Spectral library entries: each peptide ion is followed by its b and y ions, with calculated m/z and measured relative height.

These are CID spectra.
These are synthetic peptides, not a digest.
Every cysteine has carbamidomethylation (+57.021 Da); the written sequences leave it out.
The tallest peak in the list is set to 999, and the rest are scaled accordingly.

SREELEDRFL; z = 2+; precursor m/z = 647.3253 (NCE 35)
244.140|80 <b2+>
279.170|50 <y2+>
372.680|10 <b6++>
373.183|80 <b3+>
435.271|939 <y3+>
502.226|300 <b4+>
508.244|709 <b8++>
550.298|719 <y4+>
581.778|140 <b9++>
603.809|30 <y9++>
615.310|200 <b5+>
679.341|190 <y5+>
744.352|749 <b6+>
792.425|370 <y6+>
859.379|999 <b7+>
921.468|150 <y7+>
1050.510|250 <y8+>

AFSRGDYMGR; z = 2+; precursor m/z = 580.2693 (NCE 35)
175.119|40 <y1+>
219.113|30 <b2+>
232.140|30 <y2+>
306.145|10 <b3+>
363.181|40 <y3+>
399.182|10 <b7++>
427.701|30 <y7++>
462.246|110 <b4+>
471.217|80 <y8++>
493.213|20 <b9++>
519.267|30 <b5+>
526.244|999 <y4+>
544.751|40 <y9++>
634.294|979 <b6+>
641.271|40 <y5+>
698.293|250 <y6+>
797.358|110 <b7+>
928.398|180 <b8+>
985.420|170 <b9+>

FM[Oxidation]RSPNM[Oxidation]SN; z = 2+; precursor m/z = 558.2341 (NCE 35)
220.093|94 <y2+>
295.111|125 <b2+>
367.128|94 <y3+>
375.174|31 <b6++>
448.691|656 <b7++>
451.212|562 <b3+>
481.171|375 <y4+>
484.700|250 <y8++>
492.207|999 <b8++>
538.244|749 <b4+>
578.224|593 <y5+>
665.256|500 <y6+>
749.340|281 <b6+>
821.357|624 <y7+>
896.375|437 <b7+>
983.407|187 <b8+>